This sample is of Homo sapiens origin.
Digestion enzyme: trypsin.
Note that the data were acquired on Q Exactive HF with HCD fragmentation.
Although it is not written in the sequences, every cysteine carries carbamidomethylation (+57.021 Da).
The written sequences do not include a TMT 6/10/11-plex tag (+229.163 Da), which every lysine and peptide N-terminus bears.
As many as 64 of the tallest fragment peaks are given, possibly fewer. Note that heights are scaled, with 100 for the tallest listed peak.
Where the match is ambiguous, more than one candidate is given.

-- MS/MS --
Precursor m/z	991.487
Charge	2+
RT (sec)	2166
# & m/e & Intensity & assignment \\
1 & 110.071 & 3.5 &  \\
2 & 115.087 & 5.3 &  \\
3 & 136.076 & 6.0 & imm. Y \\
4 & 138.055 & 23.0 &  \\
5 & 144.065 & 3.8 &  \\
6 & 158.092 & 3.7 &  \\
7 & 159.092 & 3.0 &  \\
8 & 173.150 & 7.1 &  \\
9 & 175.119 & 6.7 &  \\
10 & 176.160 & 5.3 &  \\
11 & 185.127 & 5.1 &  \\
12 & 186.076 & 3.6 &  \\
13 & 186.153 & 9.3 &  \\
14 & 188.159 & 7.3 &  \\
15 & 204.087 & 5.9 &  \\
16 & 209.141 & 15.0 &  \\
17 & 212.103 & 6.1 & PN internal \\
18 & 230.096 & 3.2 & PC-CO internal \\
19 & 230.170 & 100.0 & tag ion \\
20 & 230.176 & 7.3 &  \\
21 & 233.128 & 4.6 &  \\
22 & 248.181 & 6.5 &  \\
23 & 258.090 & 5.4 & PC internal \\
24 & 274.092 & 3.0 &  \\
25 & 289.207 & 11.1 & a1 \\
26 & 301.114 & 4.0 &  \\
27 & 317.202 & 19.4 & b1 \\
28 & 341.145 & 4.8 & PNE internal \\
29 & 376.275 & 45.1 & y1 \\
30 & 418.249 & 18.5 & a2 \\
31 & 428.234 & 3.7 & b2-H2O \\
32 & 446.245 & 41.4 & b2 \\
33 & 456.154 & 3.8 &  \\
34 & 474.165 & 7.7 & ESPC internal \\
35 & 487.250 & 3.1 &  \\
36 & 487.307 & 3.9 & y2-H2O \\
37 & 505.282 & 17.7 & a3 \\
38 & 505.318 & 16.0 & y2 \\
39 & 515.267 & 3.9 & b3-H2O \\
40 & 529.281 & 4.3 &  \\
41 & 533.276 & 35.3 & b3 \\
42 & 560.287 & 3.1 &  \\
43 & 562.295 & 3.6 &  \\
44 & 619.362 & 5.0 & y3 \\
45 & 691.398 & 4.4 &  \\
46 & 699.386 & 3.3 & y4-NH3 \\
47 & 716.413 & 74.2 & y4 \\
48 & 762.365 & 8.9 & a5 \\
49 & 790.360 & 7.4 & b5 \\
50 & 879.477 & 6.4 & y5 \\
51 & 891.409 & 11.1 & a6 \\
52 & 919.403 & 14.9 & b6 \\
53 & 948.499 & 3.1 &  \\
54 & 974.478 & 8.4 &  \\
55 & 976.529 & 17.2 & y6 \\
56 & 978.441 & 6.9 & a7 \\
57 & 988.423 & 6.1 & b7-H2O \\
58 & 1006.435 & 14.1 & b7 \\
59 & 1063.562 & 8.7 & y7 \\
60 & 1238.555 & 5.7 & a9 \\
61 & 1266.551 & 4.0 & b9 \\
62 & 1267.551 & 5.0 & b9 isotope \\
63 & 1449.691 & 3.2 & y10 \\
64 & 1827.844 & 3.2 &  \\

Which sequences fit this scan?
SESPCESPYPNEK (0.99)

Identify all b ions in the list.
b1, b2, b3, b5, b6, b7 and b9.

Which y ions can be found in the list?
y1, y2, y3, y4, y5, y6, y7 and y10.